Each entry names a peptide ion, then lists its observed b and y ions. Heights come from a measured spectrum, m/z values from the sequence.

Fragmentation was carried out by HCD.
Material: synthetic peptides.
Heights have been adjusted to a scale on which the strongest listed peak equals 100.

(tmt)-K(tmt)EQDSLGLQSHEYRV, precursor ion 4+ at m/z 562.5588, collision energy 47
118.09, 2 [y1] / 274.19, 4 [y2] / 294.22, 8 [b1^2] / 352.18, 3 [y5^2] / 358.74, 14 [b2^2] / 422.77, 11 [b3^2] / 437.25, 19 [y3] / 480.28, 100 [b4^2]
523.80, 55 [b5^2] / 580.34, 13 [b6^2] / 608.85, 41 [b7^2] / 665.39, 3 [b8^2] / 703.35, 6 [y5] / 716.47, 3 [b2] / 729.42, 2 [b9^2] / 790.38, 9 [y6]
918.44, 3 [y7] / 959.56, 4 [b4] / 1046.59, 2 [b5] / 1088.55, 1 [y9] / 1216.69, 2 [b7]

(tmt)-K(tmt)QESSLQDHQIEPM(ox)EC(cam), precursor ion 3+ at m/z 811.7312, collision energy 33
179.05, 30 [y1] / 294.22, 2 [b1^2] / 308.09, 11 [y2] / 358.25, 2 [b2^2] / 422.77, 6 [b3^2] / 455.13, 13 [y3] / 466.28, 3 [b4^2] / 509.80, 5 [b5^2]
552.18, 100 [y4] / 566.34, 7 [b6^2] / 587.43, 5 [b1] / 630.37, 12 [b7^2] / 681.22, 4 [y5] / 687.89, 93 [b8^2] / 715.49, 1 [b2] / 756.41, 61 [b9^2]
820.44, 96 [b10^2] / 844.53, 3 [b3] / 876.99, 41 [b11^2] / 931.56, 1 [b4] / 941.51, 89 [b12^2] / 990.03, 3 [b13^2] / 1018.59, 2 [b5] / 1063.55, 2 [b14^2]
1128.07, 1 [b15^2] / 1131.68, 3 [b6] / 1259.74, 3 [b7] / 1374.76, 10 [b8]

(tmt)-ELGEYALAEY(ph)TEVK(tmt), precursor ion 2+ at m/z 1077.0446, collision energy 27
359.21, 38 [b1] / 376.28, 100 [y1] / 472.30, 37 [b2] / 475.34, 33 [y2] / 529.32, 15 [b3] / 604.39, 14 [y3] / 658.36, 50 [b4] / 705.43, 19 [y4]
821.42, 45 [b5] / 892.46, 46 [b6] / 948.46, 28 [y5] / 1005.55, 57 [b7] / 1148.54, 66 [y7] / 1205.63, 17 [b9] / 1261.63, 36 [y8] / 1332.66, 31 [y9]
1495.73, 23 [y10] / 1678.75, 14 [b12] / 1681.79, 10 [y12] / 1777.81, 16 [b13] / 1794.88, 8 [y13]

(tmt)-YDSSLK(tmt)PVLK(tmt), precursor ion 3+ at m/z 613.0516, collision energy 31
376.28, 16 [y1] / 393.23, 4 [b1] / 489.36, 11 [y2] / 508.26, 31 [b2] / 521.87, 14 [y5^2] / 576.84, 100 [b6^2] / 578.42, 5 [y6^2] / 588.43, 3 [y3]
621.93, 3 [y7^2] / 665.45, 49 [y8^2] / 674.90, 16 [b8^2] / 682.32, 5 [b4] / 685.48, 65 [y4] / 722.96, 13 [y9^2] / 731.44, 14 [b9^2] / 795.41, 6 [b5]

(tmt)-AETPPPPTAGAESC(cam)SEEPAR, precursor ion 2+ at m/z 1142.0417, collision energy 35
175.12, 8 [y1] / 301.21, 23 [b1] / 343.21, 28 [y3] / 430.25, 72 [b2] / 472.25, 16 [y4] / 531.30, 100 [b3] / 628.35, 9 [b4] / 725.40, 6 [b5]
731.32, 5 [y14^2] / 779.84, 51 [y15^2] / 828.37, 29 [y16^2] / 848.36, 3 [y7] / 876.90, 51 [y17^2] / 935.39, 16 [y8] / 1135.47, 5 [y10] / 1192.49, 11 [y11]
1263.53, 12 [y12] / 1364.57, 5 [y13] / 1461.63, 23 [y14] / 1558.68, 47 [y15] / 1655.73, 48 [y16] / 1752.79, 78 [y17] / 1853.83, 10 [y18] / 1982.88, 5 [y19]

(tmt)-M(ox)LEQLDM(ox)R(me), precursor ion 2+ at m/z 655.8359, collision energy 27
189.13, 6 [y1] / 336.17, 100 [y2] / 377.21, 6 [b1] / 490.29, 2 [b2] / 619.33, 8 [b3] / 692.34, 3 [y5] / 747.39, 3 [b4] / 821.38, 3 [y6]
860.47, 3 [b5] / 934.47, 4 [y7] / 975.50, 78 [b6] / 1122.54, 4 [b7]

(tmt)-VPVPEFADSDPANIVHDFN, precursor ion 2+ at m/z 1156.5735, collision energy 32
329.24, 100 [b1] / 395.16, 1 [y3] / 426.29, 6 [b2] / 525.36, 44 [b3] / 532.22, 54 [y4] / 631.28, 14 [y5] / 744.37, 2 [y6] / 751.46, 6 [b5]
858.41, 3 [y7] / 898.52, 3 [b6] / 959.50, 4 [b16^2] / 969.56, 3 [b7] / 992.46, 1 [y18^2] / 1017.01, 14 [b17^2] / 1026.50, 21 [y9] / 1084.59, 7 [b8]
1090.55, 4 [b18^2] / 1171.62, 2 [b9] / 1228.56, 2 [y11] / 1286.65, 21 [b10]

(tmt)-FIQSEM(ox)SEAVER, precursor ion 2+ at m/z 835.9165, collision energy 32
175.12, 78 [y1] / 304.16, 9 [y2] / 377.24, 100 [b1] / 403.23, 6 [y3] / 474.27, 48 [y4] / 490.32, 59 [b2] / 603.31, 17 [y5] / 618.38, 46 [b3]
690.34, 16 [y6] / 705.41, 17 [b4] / 834.46, 41 [b5] / 966.42, 3 [y8] / 981.49, 6 [b6] / 1053.45, 11 [y9] / 1068.52, 3 [b7] / 1181.51, 11 [y10]
1197.57, 9 [b8] / 1268.60, 9 [b9] / 1294.59, 14 [y11] / 1367.67, 5 [b10] / 1496.71, 8 [b11]

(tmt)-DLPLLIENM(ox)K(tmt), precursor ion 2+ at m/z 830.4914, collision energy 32
345.20, 97 [b1] / 376.28, 19 [y1] / 458.28, 100 [b2] / 523.31, 6 [y2] / 555.33, 15 [b3] / 601.85, 6 [y8^2] / 637.35, 13 [y3] / 668.42, 34 [b4]
766.40, 16 [y4] / 781.50, 48 [b5] / 879.48, 15 [y5] / 894.59, 27 [b6] / 992.56, 7 [y6] / 1023.63, 18 [b7] / 1105.65, 4 [y7] / 1137.67, 15 [b8]
1202.70, 34 [y8] / 1284.71, 3 [b9] / 1315.79, 7 [y9]

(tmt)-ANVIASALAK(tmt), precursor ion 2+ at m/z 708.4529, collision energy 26
301.21, 47 [b1] / 376.28, 63 [y1] / 415.25, 29 [b2] / 447.31, 51 [y2] / 514.32, 91 [b3] / 560.40, 39 [y3] / 627.40, 97 [b4] / 631.43, 31 [y4]
698.44, 55 [b5] / 718.47, 62 [y5] / 785.47, 27 [b6] / 789.50, 100 [y6] / 856.51, 32 [b7] / 902.59, 81 [y7] / 969.59, 39 [b8] / 1001.66, 16 [y8]
1040.63, 33 [b9] / 1115.70, 34 [y9]

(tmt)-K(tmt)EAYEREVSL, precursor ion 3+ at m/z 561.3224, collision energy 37
132.10, 53 [y1] / 219.13, 89 [y2] / 294.22, 45 [b1^2] / 318.20, 2 [y3] / 358.74, 100 [b2^2] / 394.26, 58 [b3^2] / 475.79, 71 [b4^2] / 540.31, 85 [b5^2]
587.43, 4 [b1] / 603.35, 20 [y5] / 618.36, 5 [b6^2] / 682.88, 6 [b7^2] / 716.47, 1 [b2] / 732.42, 8 [b8^2] / 775.93, 4 [b9^2] / 787.51, 1 [b3]
895.45, 11 [y7] / 950.57, 1 [b4] / 966.49, 21 [y8] / 1079.61, 1 [b5] / 1095.53, 13 [y9]

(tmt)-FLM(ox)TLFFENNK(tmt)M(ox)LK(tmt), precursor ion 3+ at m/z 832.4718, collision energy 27
376.28, 89 [y1] / 377.24, 57 [b1] / 489.36, 25 [y2] / 490.32, 50 [b2] / 497.33, 18 [y4^2] / 554.35, 29 [y5^2] / 611.37, 93 [y6^2] / 636.40, 25 [y3]
675.89, 36 [y7^2] / 749.43, 36 [y8^2] / 822.96, 100 [y9^2] / 851.49, 32 [b5] / 879.50, 25 [y10^2] / 930.03, 36 [y11^2] / 930.51, 43 [b11^2] / 998.56, 32 [b6]
1003.55, 25 [y12^2] / 1060.09, 32 [y13^2]

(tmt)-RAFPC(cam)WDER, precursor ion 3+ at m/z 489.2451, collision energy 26
175.12, 7 [y1] / 302.69, 2 [b3^2] / 304.16, 47 [y2] / 419.19, 1 [y3] / 431.23, 2 [b5^2] / 431.68, 2 [y6^2] / 524.27, 1 [b6^2] / 581.79, 100 [b7^2]
605.27, 5 [y4] / 646.31, 9 [b8^2] / 765.30, 3 [y5] / 862.35, 4 [y6] / 1009.42, 1 [y7]